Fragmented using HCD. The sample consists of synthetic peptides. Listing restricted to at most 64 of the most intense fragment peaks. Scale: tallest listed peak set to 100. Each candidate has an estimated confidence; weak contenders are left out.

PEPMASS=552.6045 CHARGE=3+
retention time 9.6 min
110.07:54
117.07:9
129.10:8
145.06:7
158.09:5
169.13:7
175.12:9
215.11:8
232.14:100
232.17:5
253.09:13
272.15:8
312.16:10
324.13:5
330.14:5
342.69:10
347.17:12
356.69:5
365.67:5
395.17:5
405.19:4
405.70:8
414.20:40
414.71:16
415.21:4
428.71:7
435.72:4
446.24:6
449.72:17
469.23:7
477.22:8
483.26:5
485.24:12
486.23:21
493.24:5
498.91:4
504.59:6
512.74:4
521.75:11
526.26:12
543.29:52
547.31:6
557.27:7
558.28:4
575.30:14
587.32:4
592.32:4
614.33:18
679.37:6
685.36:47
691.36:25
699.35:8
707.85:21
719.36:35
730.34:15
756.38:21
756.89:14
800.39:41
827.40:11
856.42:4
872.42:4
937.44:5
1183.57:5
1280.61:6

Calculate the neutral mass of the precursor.
1654.792 Da [(m/z − 1.00728) × 3].

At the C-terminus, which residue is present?
Arginine [R].

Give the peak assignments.
175.12: y1 +R | 232.14: y2 +G | 347.17: y3 +D | 446.24: y4 +V | 543.29: y5 +P | 272.15: y5^2 | 614.33: y6 +A | 685.36: y7 +A | 800.39: y8 +D | 937.44: y9 +H | 469.23: y9^2 | 707.85: y13^2 | 756.38: y14^2 +P | 504.59: y14^3 | 145.06: b2 +GS | 719.36: b7 | 856.42: b8 +H | 428.71: b8^2 | 486.23: b9^2 +D | 521.75: b10^2 +A | 557.27: b11^2 +A | 158.09: y1-NH3 | 215.11: y2-NH3 | 330.14: y3-NH3 | 526.26: y5-NH3 | 699.35: y13-NH3^2 | 477.22: b9-H2O^2 | 512.74: b10-H2O^2 | 117.07: a2 | 691.36: a7 | 253.09: int. HD | 312.16: int. PVD | 324.13: int. HDA | 395.17: int. HDAA | 575.30: int. PPRSH | 730.34: int. PRSHHD | 110.07: imm H

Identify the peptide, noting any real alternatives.
GSPPRSHHDAAPVDGR - 0.99